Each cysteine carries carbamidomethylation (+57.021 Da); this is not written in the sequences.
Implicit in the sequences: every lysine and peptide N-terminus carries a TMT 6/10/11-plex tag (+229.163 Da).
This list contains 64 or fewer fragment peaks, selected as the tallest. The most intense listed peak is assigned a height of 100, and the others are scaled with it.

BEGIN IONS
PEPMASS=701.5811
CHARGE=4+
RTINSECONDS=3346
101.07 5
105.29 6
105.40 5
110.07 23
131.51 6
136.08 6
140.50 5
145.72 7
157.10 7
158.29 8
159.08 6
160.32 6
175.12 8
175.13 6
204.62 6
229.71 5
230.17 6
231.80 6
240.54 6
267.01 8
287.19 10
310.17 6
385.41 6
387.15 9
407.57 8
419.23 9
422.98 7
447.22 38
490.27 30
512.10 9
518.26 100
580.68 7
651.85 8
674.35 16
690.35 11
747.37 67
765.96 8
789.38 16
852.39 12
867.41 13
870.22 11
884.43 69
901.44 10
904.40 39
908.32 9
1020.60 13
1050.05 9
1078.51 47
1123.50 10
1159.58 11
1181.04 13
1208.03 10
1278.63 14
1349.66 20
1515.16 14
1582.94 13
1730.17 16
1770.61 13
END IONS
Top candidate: GCAPSSDTGTQYASLGHHGNTNVSR 99%
Modified residues: only the fixed ones
Theoretical neutral mass: 2802.2943 Da
Explained intensity: 63%
Bonds covered: 12 of 24
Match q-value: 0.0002
Observed mass: 2802.295 Da
What each peak is: 101.07: imm Q | 110.07: imm H | 136.08: imm Y | 159.08: int. TG | 175.12: y1 | 230.17: whole tag | 287.19: b1 | 387.15: int. PSSD | 419.23: a2 | 447.22: b2 | 490.27: a3 | 518.26: b3 | 690.35: y6 | 747.37: y7 | 789.38: b6 | 867.41: y8-17 | 884.43: y8 | 904.40: b7 | 1078.51: y10 | 1278.63: y12 | 1349.66: y13

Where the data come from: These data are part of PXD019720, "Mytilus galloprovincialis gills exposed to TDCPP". This sample is of Mytilus galloprovincialis origin. Experimental condition: run type: fraction series; material: gills; mixed conditions: control, solvent control (acetone) and TDCPP 10 µg/L at 7 and 28 days; extract: high pH reversed-phase peptide fraction; fraction: fraction 7. Protease: trypsin. The peptides were measured on LTQ Orbitrap Elite.